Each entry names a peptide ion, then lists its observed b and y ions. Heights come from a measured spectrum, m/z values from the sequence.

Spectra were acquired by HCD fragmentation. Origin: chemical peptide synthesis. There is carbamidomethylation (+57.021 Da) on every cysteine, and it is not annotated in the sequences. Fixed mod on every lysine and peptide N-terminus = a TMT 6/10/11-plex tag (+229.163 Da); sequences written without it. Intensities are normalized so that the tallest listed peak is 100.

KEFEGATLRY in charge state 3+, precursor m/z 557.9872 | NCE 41
-----
(182.081 9) y1
(294.218 10) b1++
(338.182 11) y2
(358.739 41) b2++
(432.273 15) b3++
(451.266 7) y3
(496.794 31) b4++
(525.305 100) b5++
(560.824 90) b6++
(587.428 7) b1
(611.348 68) b7++
(623.351 5) y5
(667.890 28) b8++
(680.373 55) y6
(716.471 5) b2
(809.415 20) y7
(956.484 28) y8
(992.582 5) b4
(1085.526 22) y9
(1120.640 5) b6
-----

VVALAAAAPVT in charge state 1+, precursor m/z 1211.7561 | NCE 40
-----
(316.187 2) y3
(329.239 73) b1
(428.307 71) b2
(499.344 100) b3
(612.428 59) b4
(683.465 53) b5
(754.502 27) b6
(825.540 6) b7
-----

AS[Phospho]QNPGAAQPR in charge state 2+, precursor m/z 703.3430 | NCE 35
-----
(175.119 27) y1
(272.172 66) y2
(301.207 52) b1
(400.230 8) y3
(468.206 21) b2
(471.267 16) y4
(542.305 9) y5
(696.379 100) y7
(710.307 37) b4
(810.422 36) y8
(938.480 45) y9
(1134.514 26) b9
-----

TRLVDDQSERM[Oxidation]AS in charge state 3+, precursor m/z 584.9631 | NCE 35
-----
(106.050 3) y1
(177.087 3) y2
(244.163 6) b2++
(300.705 2) b3++
(350.239 3) b4++
(407.753 65) b5++
(465.266 100) b6++
(480.223 2) y4
(529.296 11) b7++
(572.812 9) b8++
(637.333 11) b9++
(696.298 3) y6
(788.901 2) b11++
(824.357 5) y7
(939.384 3) y8
-----

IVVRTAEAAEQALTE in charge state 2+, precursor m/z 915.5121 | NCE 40
-----
(148.060 12) y1
(249.108 28) y2
(343.254 16) b1
(362.192 1) y3
(442.323 11) b2
(499.813 13) b7++
(535.332 8) b8++
(541.391 7) b3
(570.851 16) b9++
(635.372 67) b10++
(697.492 3) b4
(699.401 100) b11++
(734.920 31) b12++
(791.462 3) b13++
(869.577 1) b6
(998.620 5) b7
(1069.657 3) b8
(1140.694 4) b9
(1269.736 12) b10
(1397.795 3) b11
(1468.832 1) b12
-----